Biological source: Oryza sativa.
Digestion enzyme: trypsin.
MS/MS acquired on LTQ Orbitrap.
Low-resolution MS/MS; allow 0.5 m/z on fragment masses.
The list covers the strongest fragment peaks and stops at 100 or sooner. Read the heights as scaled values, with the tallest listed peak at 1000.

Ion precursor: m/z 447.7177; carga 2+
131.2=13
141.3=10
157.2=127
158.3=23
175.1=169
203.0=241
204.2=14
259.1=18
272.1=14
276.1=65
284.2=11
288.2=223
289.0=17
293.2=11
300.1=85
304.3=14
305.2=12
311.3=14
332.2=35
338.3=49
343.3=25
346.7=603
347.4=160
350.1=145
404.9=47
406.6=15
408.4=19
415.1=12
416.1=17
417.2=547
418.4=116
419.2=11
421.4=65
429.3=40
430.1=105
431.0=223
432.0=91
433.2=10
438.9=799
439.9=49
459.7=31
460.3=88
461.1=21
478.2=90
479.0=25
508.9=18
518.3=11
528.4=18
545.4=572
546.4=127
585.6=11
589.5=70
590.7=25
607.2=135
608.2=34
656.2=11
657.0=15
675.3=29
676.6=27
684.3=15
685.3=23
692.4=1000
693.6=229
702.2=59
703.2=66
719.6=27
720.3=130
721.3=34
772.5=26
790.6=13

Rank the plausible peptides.
SDFQELR
Est. probability: 99%
Also possible: none

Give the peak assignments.
y1 +R: 175.1
y2 +L: 288.2
y3 +E: 417.2
y4 +Q: 545.4
y5 +F: 692.4
y5++: 346.7
b2 +SD: 203.0
b3 +F: 350.1
b4 +Q: 478.2
b5 +E: 607.2
b6 +L: 720.3
y1-H2O: 157.2
y5-NH3: 675.3
b3-H2O: 332.2
b6-H2O: 702.2
b6-NH3: 703.2
parent-H2O++: 438.9
y3 isotope: 418.4
b4 isotope: 479.0
y4 isotope: 546.4
b5 isotope: 608.2
y5 isotope: 693.6
b6 isotope: 721.3

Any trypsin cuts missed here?
No missed cleavages.

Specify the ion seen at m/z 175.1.
Peak m/z 175.1 -> y1: the last residue (R), charge 1+.